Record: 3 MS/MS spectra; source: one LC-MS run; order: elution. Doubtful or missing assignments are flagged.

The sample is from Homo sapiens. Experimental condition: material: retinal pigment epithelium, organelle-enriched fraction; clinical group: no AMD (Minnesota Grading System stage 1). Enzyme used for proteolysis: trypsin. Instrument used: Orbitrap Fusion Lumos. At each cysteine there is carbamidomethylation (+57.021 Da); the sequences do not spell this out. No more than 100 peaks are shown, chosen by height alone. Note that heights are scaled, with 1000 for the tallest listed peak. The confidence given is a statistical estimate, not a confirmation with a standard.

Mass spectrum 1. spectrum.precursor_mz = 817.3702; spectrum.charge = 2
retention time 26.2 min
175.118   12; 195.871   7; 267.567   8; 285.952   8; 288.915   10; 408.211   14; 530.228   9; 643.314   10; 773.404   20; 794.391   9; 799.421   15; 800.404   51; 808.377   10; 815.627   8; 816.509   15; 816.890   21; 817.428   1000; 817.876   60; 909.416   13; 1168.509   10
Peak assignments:
y4 408.21
y8 794.39
precursor-H2O^2 808.38
y9 909.42
y11 1168.51
First choice: KSSYMQDSAIDSSSK [fairly high]
Measured neutral mass: 1632.726 Da

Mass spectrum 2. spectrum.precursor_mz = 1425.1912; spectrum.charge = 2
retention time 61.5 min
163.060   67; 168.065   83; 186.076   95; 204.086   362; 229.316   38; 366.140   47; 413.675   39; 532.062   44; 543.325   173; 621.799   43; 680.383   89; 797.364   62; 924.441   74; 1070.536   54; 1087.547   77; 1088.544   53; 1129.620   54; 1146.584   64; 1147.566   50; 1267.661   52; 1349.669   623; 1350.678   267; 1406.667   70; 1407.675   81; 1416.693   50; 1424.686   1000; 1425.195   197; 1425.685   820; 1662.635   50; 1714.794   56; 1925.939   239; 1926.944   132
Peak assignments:
y5 543.33
y6 680.38
b10 924.44
y12 1267.66
precursor^2 1425.20
y20 1925.94
y20 isotope 1926.94
First choice: AQGPESSPAVPSASSGTAGPGNYVHPLTGR [low]
Measured neutral mass: 2848.368 Da

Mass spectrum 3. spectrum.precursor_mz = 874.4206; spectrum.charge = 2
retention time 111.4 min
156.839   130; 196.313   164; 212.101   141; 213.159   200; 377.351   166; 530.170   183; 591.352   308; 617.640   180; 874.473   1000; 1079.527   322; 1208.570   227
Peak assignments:
int. LV 213.16
y5 591.35
y10 1079.53
y11 1208.57
First choice: [-17.0265]-QLVSEEDNTSAPSLFK [low]
Measured neutral mass: 1746.827 Da